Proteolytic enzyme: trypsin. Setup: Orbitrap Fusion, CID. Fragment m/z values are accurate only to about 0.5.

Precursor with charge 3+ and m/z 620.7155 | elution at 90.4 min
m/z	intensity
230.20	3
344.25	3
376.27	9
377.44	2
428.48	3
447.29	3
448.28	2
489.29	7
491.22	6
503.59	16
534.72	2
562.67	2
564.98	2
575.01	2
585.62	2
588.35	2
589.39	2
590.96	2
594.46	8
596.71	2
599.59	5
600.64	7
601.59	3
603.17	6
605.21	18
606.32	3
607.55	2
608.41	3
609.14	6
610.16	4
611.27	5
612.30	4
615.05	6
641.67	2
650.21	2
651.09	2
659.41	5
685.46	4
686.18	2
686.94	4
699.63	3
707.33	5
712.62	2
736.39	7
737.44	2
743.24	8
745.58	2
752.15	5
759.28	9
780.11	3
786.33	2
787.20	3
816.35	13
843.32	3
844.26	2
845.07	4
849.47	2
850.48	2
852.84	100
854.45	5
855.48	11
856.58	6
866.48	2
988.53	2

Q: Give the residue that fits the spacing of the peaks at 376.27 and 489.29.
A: The distance between the peaks is 113.02, which fits the residue mass of leucine or isoleucine (L/I), 113.08.

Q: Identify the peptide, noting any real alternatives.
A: {"(+229.16)-NFMNIRPVK(+42.01)LK(+229.16)": 0.98}

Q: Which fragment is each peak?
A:
m/z 344.25: b1
m/z 376.27: y1
m/z 377.44: y1+i
m/z 489.29: y2
m/z 491.22: b2
m/z 503.59: b6^2
m/z 605.21: b3-17
m/z 606.32: b3-17+i
m/z 659.41: y3
m/z 685.46: y9^2
m/z 736.39: b4
m/z 737.44: b4+i
m/z 743.24: b10^2
m/z 759.28: y10^2
m/z 849.47: b5
m/z 855.48: y5
m/z 856.58: y5+i

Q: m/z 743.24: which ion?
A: m/z: 743.24 | Ion: b10^2 | Description: the first 10 residues (NFMNIRPVKL), charge 2+

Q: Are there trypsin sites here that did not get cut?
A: Zero missed sites.

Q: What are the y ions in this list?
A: y1, y2, y3, y5, y9 and y10.